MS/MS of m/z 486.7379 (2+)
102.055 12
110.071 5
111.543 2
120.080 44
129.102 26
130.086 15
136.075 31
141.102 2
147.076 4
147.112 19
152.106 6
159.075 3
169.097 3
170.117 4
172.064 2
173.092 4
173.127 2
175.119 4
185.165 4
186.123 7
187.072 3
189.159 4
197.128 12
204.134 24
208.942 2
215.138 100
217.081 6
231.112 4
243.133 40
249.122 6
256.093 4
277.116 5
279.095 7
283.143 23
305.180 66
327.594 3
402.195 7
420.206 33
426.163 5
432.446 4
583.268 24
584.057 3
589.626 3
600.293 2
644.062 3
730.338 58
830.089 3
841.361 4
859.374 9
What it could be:
1) LEFYDTGK, confident, 99%
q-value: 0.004 | Precursor neutral mass: 971.461 Da | Stretches of unproven order: none
Peaks accounted for:
102.055 immonium E
120.080 immonium F
129.102 y1-H2O
130.086 y1-NH3
136.075 immonium Y
147.112 y1
159.075 int. TG
186.123 y2-H2O
204.134 y2
215.138 a2
217.081 int. DT
243.133 b2
249.122 int. EF-CO
277.116 int. EF
279.095 int. YD
305.180 y3
402.195 y4-H2O
420.206 y4
426.163 int. FYD
583.268 y5
730.338 y6
841.361 y7-H2O
859.374 y7

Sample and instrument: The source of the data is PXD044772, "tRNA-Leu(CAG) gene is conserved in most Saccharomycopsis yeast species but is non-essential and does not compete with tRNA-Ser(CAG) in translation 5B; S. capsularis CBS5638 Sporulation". The biological source of the sample is Saccharomycopsis capsularis. Sample conditions: strain: CBS5638; material: cells; treatment: sporulation; time: 24 days; medium: YM agar. Digestion protease: trypsin. The mass spectrometer used for acquisition was Q Exactive. Peaks come from MaxQuant's processed lists, in which most multiply charged fragments are given as 1+.